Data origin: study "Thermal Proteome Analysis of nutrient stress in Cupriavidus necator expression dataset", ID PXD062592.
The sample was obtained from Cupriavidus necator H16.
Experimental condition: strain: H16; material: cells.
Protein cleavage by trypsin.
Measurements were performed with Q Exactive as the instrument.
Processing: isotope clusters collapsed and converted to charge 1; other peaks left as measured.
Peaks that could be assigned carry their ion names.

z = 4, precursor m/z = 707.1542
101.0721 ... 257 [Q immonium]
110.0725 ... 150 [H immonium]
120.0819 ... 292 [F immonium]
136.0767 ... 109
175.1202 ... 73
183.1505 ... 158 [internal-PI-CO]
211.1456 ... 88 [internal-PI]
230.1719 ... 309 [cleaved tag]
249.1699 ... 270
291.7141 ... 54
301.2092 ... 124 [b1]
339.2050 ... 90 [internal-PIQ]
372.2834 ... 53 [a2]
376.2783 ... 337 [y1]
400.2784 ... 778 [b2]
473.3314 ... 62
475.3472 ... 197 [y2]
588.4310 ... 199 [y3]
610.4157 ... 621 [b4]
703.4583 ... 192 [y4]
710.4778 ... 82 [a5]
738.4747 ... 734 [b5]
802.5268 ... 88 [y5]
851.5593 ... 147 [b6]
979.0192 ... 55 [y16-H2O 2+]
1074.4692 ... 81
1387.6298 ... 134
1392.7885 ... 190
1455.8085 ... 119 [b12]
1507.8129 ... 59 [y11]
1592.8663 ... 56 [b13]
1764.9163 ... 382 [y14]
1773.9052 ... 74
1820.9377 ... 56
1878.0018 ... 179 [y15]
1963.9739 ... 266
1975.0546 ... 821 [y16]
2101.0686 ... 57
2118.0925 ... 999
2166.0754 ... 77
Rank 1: [TMT6plex]-AVPIQIPLGAEDHFQGVVDLVK[TMT6plex] and a sodium ion in place of a proton (+21.982 Da), position not fixed by the fragments
Assignment confidence: probable, 90%
Protein: Elongation factor G (fusA, Q0K4Z4) | Species: Cupriavidus necator | Neutral mass: 2824.588 Da